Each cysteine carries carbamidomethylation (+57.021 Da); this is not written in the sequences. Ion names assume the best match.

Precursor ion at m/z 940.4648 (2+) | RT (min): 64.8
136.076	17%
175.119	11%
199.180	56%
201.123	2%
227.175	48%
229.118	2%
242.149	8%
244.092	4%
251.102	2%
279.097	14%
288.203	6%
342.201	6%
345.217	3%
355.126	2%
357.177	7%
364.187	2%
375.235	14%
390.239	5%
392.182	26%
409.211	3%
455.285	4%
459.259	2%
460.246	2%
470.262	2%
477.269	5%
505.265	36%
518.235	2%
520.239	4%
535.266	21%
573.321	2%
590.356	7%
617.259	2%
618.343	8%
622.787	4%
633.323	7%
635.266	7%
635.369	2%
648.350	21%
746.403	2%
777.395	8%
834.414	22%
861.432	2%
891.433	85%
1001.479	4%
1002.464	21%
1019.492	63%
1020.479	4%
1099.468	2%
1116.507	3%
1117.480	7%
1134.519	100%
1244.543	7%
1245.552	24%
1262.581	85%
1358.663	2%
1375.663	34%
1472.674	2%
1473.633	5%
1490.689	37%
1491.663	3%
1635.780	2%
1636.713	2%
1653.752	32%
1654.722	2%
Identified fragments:
| m/z | ion |
|---|---|
| 136.076 | imm(Y) |
| 175.119 | y1 |
| 199.180 | a2 |
| 201.123 | SL internal |
| 227.175 | b2 |
| 229.118 | DL internal |
| 242.149 | LQ internal |
| 244.092 | QD internal |
| 251.102 | YD-CO internal |
| 279.097 | YD internal |
| 288.203 | y2 |
| 357.177 | DLQ internal |
| 375.235 | y3 |
| 390.239 | b3 |
| 392.182 | IYD internal |
| 477.269 | a4 |
| 505.265 | b4 |
| 518.235 | y4-NH3 |
| 520.239 | YDLQ internal |
| 535.266 | y4 |
| 590.356 | a5 |
| 618.343 | b5 |
| 622.787 | y11-H2O++ |
| 648.350 | y5 |
| 746.403 | b6 |
| 777.395 | y6 |
| 834.414 | y7 |
| 861.432 | b7 |
| 891.433 | y8 |
| 1001.479 | y9-H2O |
| 1002.464 | y9-NH3 |
| 1019.492 | y9 |
| 1116.507 | y10-H2O |
| 1134.519 | y10 |
| 1245.552 | y11-NH3 |
| 1262.581 | y11 |
| 1375.663 | y12 |
| 1472.674 | y13-H2O |
| 1490.689 | y13 |
| 1636.713 | y14-NH3 |
| 1653.752 | y14 |
Sequence: LIYDLQDQGGELCSLR
Est. probability: 99%
PTMs: only the fixed ones | Calculated monoisotopic mass: 1878.9146 Da | Mass error: +0.3 ppm | Explained intensity: 92% | Backbone bonds with an ion: 14 of 15 | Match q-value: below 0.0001 | Protein match: Histidine--tRNA ligase, mitochondrial (SMACR_05873, A0A8S8ZJA7) | Residues: 136-151 | Protein's organism: Sordaria macrospora | Order not fixed by the main ion series: none

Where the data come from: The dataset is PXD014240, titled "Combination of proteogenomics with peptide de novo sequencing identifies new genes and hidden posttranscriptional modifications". The origin of the sample is Sordaria macrospora. Sample details: strain: R19027 (wild type); genotype: wild type; genome: PRJNA391581; material: mycelium; time: 7 days; medium: BMM liquid medium; method: trypsin digestion, pH 8. Digestion of the proteins employed trypsin.